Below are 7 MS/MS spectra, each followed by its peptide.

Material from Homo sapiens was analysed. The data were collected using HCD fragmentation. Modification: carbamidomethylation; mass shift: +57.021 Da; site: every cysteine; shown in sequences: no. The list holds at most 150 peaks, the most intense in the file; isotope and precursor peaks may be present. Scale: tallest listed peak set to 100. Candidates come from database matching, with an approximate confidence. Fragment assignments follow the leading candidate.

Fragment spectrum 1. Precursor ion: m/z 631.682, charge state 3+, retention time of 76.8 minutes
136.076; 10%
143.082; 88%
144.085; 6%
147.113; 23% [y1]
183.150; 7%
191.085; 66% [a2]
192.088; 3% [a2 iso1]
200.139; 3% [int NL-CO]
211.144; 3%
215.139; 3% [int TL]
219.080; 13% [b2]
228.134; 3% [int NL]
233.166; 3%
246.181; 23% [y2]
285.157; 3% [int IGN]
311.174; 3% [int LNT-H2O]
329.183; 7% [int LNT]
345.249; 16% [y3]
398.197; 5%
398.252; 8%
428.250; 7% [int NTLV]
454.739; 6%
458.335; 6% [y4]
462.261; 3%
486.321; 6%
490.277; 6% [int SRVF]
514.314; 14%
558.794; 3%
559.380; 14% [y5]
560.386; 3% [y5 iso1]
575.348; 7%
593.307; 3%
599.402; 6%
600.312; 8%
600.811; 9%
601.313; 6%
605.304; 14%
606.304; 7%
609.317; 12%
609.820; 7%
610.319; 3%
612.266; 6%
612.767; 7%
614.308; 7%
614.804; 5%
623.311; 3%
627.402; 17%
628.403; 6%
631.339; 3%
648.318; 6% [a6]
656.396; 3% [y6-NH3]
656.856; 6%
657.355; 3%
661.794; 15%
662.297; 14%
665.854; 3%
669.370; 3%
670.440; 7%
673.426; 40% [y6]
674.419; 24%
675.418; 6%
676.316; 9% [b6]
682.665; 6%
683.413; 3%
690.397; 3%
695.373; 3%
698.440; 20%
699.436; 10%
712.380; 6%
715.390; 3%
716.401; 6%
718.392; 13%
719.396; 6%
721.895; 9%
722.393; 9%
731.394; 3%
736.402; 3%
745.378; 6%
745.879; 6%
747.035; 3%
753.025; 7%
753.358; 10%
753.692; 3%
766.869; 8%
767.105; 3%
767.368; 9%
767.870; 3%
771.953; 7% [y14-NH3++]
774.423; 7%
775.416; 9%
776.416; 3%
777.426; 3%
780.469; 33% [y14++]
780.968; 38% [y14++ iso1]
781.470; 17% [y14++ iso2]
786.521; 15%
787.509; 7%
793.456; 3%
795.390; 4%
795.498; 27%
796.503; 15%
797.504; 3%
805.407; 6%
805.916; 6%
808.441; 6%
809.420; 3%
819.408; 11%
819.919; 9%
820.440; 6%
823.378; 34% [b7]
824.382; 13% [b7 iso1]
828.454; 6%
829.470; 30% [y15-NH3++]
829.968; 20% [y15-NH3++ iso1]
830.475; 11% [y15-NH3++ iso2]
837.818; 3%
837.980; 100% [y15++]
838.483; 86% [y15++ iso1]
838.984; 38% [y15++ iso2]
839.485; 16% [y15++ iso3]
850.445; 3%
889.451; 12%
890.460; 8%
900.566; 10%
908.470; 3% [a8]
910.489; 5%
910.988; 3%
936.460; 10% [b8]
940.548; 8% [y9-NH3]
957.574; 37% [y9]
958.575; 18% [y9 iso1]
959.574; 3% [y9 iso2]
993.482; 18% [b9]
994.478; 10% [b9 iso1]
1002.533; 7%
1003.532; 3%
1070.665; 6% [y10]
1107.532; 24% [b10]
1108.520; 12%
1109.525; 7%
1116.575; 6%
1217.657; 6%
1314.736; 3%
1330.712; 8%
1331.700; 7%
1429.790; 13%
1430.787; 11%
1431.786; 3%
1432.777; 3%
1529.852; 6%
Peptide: SMN[Deamidated]SRVFIGNLNTLVVK
ID confidence: 0.99
Modified residues: deamidation on N3

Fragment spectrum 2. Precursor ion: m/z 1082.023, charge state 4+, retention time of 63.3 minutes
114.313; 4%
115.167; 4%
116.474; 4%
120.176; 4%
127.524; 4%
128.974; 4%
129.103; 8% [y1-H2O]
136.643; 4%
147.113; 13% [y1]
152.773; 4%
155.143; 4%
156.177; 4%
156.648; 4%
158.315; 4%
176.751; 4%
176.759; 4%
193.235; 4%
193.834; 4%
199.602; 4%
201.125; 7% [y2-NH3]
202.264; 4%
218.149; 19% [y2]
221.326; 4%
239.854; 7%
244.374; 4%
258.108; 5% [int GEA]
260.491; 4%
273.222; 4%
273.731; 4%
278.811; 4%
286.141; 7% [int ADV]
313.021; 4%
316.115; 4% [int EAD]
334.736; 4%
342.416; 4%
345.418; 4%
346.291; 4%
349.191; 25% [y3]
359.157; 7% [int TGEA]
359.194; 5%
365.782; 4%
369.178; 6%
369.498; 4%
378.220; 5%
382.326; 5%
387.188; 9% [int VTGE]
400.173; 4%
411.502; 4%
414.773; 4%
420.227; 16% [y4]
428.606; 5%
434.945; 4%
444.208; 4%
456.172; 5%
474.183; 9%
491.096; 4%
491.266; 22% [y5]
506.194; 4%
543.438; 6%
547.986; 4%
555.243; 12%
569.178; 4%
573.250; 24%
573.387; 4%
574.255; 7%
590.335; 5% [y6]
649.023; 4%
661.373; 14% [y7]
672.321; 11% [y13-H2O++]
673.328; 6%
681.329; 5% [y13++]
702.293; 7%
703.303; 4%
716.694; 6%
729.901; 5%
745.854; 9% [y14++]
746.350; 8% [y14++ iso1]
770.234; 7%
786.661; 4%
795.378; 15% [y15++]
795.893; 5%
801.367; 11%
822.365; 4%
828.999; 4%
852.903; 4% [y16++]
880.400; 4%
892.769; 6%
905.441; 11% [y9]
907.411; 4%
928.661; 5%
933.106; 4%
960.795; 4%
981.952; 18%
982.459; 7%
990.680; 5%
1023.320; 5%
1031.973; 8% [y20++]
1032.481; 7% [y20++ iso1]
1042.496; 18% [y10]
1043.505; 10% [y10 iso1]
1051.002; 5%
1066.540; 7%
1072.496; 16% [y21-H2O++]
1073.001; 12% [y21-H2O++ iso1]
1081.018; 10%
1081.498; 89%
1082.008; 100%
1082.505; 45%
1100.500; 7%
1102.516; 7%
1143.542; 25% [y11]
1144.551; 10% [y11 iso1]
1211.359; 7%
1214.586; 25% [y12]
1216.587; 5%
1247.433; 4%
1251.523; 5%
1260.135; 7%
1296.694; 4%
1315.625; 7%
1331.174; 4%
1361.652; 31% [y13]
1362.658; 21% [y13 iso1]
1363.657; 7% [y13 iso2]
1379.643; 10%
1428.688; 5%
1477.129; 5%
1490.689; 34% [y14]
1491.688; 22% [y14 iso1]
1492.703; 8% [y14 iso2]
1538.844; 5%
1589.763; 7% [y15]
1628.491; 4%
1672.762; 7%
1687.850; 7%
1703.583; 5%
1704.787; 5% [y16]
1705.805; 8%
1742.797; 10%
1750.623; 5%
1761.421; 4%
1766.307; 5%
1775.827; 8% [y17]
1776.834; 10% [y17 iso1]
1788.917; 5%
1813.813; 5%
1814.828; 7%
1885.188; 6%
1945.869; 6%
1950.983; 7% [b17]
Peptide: FFSPLNPMRVHIEIGPDGRVTGEADVEFATHEDAVAAMAK
ID confidence: 0.90
Modified residues: none

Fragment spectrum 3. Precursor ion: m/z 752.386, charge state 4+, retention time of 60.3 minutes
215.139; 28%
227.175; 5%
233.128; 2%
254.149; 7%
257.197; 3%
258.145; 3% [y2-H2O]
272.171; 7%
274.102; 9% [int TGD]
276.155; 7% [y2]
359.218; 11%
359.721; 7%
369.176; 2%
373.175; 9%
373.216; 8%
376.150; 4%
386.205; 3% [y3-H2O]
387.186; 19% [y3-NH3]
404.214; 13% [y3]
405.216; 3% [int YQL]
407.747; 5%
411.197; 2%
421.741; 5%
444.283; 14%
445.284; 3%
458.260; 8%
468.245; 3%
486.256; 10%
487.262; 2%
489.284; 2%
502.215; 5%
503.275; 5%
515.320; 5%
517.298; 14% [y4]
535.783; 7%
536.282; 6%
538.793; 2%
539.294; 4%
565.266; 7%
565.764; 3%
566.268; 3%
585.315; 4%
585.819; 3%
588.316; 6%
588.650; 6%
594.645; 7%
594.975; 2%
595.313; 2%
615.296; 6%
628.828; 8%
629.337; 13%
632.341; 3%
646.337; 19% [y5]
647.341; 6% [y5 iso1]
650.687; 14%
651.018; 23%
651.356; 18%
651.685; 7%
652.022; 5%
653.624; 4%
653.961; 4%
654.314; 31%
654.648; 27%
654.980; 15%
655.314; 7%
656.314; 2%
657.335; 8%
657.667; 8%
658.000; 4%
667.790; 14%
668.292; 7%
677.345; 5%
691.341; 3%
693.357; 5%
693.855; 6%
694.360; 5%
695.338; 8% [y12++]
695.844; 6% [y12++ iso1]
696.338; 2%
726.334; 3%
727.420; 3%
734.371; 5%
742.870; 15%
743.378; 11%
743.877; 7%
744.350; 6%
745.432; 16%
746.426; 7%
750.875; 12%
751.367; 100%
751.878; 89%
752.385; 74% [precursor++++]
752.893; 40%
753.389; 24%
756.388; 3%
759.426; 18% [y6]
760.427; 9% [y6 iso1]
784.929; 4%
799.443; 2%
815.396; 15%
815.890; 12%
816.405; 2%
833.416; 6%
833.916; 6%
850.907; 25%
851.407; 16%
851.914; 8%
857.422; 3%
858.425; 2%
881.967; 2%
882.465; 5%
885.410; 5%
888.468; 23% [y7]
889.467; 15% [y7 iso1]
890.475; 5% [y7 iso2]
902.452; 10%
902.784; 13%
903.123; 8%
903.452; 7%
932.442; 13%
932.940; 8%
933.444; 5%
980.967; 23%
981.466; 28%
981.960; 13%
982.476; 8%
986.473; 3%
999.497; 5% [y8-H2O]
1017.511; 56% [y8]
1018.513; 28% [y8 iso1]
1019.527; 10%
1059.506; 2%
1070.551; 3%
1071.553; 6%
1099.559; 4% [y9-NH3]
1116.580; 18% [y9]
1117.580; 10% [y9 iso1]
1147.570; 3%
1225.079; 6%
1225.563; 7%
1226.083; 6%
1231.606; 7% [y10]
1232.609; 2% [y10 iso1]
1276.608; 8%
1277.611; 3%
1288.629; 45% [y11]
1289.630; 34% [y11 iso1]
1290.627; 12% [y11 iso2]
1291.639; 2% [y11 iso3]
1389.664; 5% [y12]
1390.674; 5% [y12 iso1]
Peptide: [Acetyl]-GPFNLLCYQLQKLTGDVEELEIQEK
ID confidence: 0.90
Modified residues: acetylation on the N-terminus

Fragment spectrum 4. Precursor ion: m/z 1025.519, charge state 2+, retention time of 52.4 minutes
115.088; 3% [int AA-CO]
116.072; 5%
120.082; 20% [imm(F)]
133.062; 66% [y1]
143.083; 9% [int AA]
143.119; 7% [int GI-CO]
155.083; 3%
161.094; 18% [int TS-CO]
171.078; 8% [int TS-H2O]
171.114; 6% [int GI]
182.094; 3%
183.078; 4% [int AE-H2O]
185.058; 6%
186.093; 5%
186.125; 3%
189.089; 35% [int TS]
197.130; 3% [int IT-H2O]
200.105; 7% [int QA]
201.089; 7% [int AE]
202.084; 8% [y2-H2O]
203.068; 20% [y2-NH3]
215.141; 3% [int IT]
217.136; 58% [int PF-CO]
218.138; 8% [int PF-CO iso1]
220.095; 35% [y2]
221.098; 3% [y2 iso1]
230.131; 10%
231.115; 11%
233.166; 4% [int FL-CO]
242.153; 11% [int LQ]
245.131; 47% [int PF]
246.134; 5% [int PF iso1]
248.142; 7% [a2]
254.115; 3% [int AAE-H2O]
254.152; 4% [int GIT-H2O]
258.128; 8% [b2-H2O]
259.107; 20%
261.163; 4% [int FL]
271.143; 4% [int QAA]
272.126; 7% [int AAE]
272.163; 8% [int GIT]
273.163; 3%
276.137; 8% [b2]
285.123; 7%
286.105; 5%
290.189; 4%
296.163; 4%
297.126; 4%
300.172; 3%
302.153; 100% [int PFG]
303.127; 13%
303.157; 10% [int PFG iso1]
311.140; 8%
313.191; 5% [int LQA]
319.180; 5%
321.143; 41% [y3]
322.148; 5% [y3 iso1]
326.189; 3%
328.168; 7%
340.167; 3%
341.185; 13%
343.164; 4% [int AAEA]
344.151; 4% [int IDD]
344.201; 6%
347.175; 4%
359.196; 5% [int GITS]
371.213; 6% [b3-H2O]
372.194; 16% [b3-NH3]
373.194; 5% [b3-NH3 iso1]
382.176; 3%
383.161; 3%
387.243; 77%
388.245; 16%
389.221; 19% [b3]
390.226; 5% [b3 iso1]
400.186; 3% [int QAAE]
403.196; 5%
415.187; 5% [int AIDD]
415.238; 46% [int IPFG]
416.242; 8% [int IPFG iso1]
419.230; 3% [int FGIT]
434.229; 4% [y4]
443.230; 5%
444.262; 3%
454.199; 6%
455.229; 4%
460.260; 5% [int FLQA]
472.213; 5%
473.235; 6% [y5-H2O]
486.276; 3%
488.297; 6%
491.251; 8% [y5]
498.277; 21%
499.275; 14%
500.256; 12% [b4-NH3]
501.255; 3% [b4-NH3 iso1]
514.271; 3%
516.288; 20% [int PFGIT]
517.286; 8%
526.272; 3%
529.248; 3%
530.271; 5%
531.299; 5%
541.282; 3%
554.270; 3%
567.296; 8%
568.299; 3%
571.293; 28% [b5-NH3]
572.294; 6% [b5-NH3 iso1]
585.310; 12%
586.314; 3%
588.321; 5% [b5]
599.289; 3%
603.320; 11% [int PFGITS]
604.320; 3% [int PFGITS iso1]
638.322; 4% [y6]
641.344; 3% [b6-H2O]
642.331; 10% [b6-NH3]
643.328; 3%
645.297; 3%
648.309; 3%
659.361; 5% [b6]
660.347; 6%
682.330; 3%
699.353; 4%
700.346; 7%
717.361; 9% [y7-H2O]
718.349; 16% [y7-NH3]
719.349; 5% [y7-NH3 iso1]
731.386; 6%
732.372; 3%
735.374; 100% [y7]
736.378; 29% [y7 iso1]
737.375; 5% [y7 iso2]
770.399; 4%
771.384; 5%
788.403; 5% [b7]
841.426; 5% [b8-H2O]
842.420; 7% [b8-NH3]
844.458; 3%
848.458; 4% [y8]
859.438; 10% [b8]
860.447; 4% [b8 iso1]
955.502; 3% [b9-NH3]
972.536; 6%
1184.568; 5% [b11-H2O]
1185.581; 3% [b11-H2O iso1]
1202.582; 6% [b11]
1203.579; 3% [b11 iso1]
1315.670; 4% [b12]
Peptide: QFLQAAEAIDDIPFGITSN
ID confidence: 0.99
Modified residues: none

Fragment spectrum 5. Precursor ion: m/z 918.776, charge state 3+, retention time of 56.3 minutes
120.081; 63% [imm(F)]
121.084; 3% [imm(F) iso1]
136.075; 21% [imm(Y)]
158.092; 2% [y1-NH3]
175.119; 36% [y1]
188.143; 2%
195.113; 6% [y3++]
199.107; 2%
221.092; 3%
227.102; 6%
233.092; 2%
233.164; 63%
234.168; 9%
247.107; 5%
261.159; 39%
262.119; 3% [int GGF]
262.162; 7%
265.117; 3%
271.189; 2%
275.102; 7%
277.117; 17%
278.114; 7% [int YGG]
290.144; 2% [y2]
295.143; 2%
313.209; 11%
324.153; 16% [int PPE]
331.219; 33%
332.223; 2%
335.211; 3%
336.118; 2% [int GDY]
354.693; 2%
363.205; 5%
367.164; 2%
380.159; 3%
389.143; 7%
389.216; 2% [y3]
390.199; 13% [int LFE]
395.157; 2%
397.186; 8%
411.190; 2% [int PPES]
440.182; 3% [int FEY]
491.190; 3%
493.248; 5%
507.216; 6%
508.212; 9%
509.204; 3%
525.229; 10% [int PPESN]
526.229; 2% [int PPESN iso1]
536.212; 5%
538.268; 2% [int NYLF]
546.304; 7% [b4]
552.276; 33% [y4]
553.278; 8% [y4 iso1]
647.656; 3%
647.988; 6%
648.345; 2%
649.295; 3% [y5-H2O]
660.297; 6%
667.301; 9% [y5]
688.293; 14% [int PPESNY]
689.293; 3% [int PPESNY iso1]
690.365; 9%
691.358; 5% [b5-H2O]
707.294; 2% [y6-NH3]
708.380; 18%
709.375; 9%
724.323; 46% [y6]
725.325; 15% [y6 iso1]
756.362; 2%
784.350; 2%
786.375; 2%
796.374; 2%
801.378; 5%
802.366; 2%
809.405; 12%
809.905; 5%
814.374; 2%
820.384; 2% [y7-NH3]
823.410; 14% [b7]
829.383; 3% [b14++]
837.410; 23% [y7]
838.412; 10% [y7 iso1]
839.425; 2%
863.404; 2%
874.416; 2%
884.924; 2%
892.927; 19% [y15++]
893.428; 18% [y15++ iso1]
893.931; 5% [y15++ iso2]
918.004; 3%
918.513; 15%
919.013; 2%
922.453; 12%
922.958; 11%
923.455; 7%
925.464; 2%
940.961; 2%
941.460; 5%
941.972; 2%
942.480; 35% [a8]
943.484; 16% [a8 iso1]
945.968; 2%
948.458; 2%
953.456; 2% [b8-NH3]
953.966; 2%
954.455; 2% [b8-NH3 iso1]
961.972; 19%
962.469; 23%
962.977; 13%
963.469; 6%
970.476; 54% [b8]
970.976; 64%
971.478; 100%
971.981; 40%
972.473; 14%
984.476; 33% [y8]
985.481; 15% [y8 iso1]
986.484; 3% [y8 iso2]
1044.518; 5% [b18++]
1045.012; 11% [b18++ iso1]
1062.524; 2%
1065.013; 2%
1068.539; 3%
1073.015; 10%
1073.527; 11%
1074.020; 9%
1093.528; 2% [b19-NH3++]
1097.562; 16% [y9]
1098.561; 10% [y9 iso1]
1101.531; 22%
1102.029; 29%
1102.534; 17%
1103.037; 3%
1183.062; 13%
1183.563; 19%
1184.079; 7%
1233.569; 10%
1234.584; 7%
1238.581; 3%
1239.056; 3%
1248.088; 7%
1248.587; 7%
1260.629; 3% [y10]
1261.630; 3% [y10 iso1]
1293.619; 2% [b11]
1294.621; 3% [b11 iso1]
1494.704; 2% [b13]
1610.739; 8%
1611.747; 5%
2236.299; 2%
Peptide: RLFEYGGFPPESNYLFLGDYVDR
ID confidence: 0.99
Modified residues: none

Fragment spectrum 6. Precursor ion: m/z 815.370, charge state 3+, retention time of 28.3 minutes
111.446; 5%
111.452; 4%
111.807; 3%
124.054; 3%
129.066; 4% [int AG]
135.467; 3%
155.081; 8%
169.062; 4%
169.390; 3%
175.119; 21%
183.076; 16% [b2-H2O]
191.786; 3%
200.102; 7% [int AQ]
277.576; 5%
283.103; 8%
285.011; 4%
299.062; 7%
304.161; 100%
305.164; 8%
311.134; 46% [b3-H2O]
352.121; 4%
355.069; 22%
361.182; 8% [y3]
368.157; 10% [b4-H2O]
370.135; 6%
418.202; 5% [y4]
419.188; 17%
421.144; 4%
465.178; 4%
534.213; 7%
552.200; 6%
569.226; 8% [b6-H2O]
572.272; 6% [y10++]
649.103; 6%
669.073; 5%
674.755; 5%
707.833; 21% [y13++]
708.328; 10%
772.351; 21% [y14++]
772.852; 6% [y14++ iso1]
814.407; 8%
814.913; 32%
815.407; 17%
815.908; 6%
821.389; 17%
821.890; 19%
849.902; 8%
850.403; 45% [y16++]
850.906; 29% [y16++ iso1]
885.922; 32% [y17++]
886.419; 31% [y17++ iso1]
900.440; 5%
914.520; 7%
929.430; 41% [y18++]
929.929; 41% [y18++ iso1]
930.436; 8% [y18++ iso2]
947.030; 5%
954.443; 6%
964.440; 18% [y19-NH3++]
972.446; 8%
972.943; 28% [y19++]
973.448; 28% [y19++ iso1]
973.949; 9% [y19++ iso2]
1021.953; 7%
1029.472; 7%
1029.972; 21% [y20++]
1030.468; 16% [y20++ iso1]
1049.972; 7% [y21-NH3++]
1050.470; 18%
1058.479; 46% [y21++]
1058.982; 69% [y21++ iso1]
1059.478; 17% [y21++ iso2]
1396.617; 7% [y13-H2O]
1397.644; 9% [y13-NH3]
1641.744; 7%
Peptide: EAQGNSSAGVEAAEQ[Deamidated]RPVEDGERG
ID confidence: 0.90
Modified residues: deamidation on Q15

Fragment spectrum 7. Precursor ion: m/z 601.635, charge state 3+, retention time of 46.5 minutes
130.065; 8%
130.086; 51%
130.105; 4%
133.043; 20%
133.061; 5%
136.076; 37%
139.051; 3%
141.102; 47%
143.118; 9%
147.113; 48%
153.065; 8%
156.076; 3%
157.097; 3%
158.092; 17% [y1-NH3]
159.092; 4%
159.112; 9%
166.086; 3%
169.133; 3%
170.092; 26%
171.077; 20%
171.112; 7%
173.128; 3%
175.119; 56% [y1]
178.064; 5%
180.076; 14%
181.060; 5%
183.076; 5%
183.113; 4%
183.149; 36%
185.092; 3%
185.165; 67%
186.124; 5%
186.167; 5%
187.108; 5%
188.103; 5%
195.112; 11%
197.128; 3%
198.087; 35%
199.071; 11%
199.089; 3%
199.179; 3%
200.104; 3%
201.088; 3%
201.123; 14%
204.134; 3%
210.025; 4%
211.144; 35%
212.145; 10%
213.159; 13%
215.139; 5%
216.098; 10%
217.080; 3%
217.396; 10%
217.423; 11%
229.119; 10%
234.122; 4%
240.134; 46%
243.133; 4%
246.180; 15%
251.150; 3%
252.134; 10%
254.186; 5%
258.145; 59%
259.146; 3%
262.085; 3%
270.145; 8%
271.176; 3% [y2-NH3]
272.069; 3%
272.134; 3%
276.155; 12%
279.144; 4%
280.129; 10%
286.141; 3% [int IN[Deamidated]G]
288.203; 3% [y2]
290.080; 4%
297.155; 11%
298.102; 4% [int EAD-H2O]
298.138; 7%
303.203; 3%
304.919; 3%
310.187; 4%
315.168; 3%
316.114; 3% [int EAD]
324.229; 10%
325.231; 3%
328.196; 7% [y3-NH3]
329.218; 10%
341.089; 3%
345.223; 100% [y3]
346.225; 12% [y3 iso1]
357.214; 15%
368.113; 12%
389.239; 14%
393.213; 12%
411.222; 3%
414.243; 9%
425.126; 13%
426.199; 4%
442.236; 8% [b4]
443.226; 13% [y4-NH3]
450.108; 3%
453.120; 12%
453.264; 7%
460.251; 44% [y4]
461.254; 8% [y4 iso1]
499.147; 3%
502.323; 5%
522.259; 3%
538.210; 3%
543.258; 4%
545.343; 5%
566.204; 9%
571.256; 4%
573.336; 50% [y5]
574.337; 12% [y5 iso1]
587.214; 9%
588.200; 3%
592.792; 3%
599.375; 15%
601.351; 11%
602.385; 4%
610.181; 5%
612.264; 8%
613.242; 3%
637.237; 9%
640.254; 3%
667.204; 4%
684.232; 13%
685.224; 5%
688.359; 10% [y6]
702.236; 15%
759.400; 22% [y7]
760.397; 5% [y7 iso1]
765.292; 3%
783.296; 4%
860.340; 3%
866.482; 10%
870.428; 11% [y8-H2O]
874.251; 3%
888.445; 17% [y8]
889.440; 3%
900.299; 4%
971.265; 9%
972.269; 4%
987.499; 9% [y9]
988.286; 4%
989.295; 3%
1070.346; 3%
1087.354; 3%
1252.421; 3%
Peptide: EQALRMSVEADIN[Deamidated]GLR
ID confidence: 0.90
Modified residues: deamidation on N13